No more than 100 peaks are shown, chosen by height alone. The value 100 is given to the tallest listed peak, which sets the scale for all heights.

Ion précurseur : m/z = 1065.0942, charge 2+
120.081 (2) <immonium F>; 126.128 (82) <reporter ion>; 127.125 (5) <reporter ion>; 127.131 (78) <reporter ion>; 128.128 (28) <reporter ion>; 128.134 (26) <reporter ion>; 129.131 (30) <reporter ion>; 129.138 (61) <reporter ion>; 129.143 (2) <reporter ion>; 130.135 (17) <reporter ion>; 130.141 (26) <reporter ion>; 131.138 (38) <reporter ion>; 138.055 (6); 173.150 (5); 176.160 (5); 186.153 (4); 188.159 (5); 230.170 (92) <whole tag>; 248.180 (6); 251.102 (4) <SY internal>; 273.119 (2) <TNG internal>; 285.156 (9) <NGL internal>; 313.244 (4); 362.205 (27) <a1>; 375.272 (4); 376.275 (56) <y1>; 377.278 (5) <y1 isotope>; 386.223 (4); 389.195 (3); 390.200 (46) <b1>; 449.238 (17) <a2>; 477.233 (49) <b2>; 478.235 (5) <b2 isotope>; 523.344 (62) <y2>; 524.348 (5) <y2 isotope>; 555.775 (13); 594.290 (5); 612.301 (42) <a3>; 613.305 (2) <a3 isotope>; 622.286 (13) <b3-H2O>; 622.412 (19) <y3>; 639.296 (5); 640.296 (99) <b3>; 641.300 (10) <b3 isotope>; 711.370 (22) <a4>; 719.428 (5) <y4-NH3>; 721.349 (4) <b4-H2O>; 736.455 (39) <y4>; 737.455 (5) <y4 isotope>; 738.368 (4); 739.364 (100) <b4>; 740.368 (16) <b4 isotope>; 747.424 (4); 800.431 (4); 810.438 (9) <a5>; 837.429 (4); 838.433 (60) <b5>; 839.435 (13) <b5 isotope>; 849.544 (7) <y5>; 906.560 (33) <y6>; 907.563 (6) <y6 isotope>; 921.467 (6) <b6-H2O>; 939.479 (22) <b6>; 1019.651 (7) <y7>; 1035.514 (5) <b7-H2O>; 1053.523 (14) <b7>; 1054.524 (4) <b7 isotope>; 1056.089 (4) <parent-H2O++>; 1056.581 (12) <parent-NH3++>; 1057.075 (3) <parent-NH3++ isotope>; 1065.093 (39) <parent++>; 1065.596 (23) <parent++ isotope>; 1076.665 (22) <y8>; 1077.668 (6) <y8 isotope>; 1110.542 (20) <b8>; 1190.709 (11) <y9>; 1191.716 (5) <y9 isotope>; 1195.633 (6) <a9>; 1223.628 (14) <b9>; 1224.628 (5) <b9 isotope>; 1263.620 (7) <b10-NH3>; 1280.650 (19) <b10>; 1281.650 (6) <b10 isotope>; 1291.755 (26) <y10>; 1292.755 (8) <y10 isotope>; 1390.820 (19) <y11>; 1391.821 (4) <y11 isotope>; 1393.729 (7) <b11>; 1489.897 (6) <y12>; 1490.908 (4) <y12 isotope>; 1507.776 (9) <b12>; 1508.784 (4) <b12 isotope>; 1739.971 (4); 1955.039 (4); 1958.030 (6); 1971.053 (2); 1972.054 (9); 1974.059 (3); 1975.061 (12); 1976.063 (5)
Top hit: [TMT6plex]-C[Carbamidomethyl]SYVVTNGLGINVFK[TMT6plex]
Confidence: firm, 99%
Molecular formula: C91[13C]8H159N21[15N]2O26S; Calculated mass: 2128.1756 Da; Precursor error: -0.8 ppm; Explained intensity: 92%; Protein: Nicotinamide phosphoribosyltransferase (NAMPT, P43490); Location: 401-415; Precursor neutral mass: 2128.174 Da; Order taken from the database: none

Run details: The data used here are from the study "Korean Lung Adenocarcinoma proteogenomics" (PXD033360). Sample: Homo sapiens. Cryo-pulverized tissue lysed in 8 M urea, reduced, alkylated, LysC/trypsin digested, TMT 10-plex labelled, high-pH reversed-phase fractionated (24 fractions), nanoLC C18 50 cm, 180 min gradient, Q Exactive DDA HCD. Recorded for this sample: material: lung tissue; clinical group: never-smoker lung adenocarcinoma without EGFR or ALK alteration; extract: tryptic peptides, high-pH reversed-phase fraction, global proteome; fraction: 22. The digest was prepared with trypsin. The instrument in this experiment was Q Exactive; ions were fragmented by HCD.